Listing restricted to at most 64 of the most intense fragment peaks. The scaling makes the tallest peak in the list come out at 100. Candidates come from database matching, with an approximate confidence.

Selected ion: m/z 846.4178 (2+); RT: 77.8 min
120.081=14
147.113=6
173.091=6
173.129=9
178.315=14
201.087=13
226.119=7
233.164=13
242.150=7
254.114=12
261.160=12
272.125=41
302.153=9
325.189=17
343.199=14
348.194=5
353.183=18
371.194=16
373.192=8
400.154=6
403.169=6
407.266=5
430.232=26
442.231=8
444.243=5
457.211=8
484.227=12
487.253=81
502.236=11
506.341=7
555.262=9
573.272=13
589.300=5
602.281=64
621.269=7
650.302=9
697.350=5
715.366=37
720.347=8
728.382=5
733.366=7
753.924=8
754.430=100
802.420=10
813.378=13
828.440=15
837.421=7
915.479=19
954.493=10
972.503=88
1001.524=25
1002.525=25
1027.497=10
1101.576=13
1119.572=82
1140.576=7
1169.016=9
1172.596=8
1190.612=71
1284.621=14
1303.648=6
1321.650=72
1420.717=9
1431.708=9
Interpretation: EAAVMAFGSILDGPGEK [99%]
PTMs: none
Molecular formula: C74H118N18O25S
Error: -1.5 ppm
Intensity explained: 67%
Cleavages seen: 13 of 16
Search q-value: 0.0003
Order not shown by the fragments: E1-A2, P14-E16
Peak assignments:
m/z 120.08: F immonium
m/z 147.11: y1
m/z 173.09: a2
m/z 201.09: b2
m/z 242.15: internal-AAV
m/z 254.11: b3-H2O
m/z 272.13: b3
m/z 302.15: internal-AVM
m/z 343.20: a4
m/z 353.18: b4-H2O
m/z 371.19: b4
m/z 373.19: internal-AAVM
m/z 430.23: y4
m/z 484.23: b5-H2O
m/z 487.25: y5
m/z 502.24: b5
m/z 555.26: b6-H2O
m/z 573.27: b6
m/z 602.28: y6
m/z 697.35: y7-H2O
m/z 715.37: y7
m/z 720.35: b7
m/z 828.44: y8
m/z 837.42: prec-H2O++
m/z 915.48: y9
m/z 954.49: y10-H2O
m/z 972.50: y10
m/z 1119.57: y11
m/z 1172.60: y12-H2O
m/z 1190.61: y12
m/z 1303.65: y13-H2O
m/z 1321.65: y13
m/z 1420.72: y14

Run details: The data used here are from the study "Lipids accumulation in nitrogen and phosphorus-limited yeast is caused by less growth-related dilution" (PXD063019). The study covers Yarrowia lipolytica and Rhodotorula toruloides. Sample conditions: strain: IFO0880; material: cells; method: label-free data-dependent acquisition, Orbitrap Fusion Lumos. Peptides were produced with trypsin as the protease. Which fragmentation method? HCD.